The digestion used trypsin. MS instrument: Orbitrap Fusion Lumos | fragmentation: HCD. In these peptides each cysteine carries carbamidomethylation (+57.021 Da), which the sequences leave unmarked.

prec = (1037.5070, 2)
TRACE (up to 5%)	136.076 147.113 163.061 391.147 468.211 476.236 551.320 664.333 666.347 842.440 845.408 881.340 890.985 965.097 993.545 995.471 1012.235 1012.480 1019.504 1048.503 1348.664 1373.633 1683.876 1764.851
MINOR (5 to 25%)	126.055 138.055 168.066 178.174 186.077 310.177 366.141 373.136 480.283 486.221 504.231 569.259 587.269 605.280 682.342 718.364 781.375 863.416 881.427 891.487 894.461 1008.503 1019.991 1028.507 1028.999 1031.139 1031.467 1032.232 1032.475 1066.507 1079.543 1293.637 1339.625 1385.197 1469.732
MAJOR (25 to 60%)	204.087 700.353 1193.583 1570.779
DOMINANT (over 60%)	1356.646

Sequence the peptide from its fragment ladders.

With a charge of 2+, the precursor at m/z 1037.5070 amounts to 2072.999 Da as a neutral molecule.

Stepping through the y ions from the C-terminus, beginning from water plus a proton (19.018):
y1 147.113: +128.095 = K
y2 310.177: +163.064 = Y
y4 480.283: +170.106 = a gap consistent with A + V, or G + L/I
y5 551.320: +71.037 = A
y6 666.347: +115.027 = D
y7 781.375: +115.028 = D
y8 894.461: +113.086 = L/I
y9 1008.503: +114.042 = N
y10 1079.543: +71.040 = A
y11 1193.583: +114.040 = N
y12 1356.646: +163.063 = Y
y13 1469.732: +113.086 = L/I
y14 1570.779: +101.047 = T
y15 1683.876: +113.097 = L/I
Subtracting the last y ion from MH+: 390.13 = a gap, left open

b series, N-terminal end first, starting from the mass of a proton (1.007):
b? 391.147: +390.140 = a gap, left open
b? 504.231: +113.084 = L/I
b? 605.280: +101.049 = T
b? 718.364: +113.084 = L/I
b? 881.427: +163.063 = Y
b? 995.471: +114.044 = N
b? 1066.507: +71.036 = A
b? 1293.637: +227.130 = a gap consistent with A + R, or L/I + N, or Q + V

Reading, N- to C-terminus: {390.140}LTLYNANLDDA{170.106}YK (unresolved stretches are given as masses). I and L are not distinguished.

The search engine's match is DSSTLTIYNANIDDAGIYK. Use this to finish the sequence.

DSST accounts for the 390.140 gap (calc. 390.139).
GI accounts for the 170.106 gap (calc. 170.106).
Total: 2072.990 Da calculated, 2072.999 Da from the precursor.

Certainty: very high
Annotated peaks:
immonium Y: 136.076
y1: 147.113
y2: 310.177
b4-H2O: 373.136
b4: 391.147
a5: 476.236
y4: 480.283
b5-H2O: 486.221
b5: 504.231
y5: 551.320
b6-H2O: 587.269
b6: 605.280
y6: 666.347
b7-H2O: 700.353
b7: 718.364
y7: 781.375
y15^2: 842.440
b8-H2O: 863.416
b8: 881.427
y8: 894.461
b9: 995.471
y9: 1008.503
precursor-H2O^2: 1028.507
precursor-NH3^2: 1028.999
b10-H2O: 1048.503
b10: 1066.507
y10: 1079.543
y11: 1193.583
b12: 1293.637
y12-NH3: 1339.625
y12: 1356.646
y13: 1469.732
y14: 1570.779
y15: 1683.876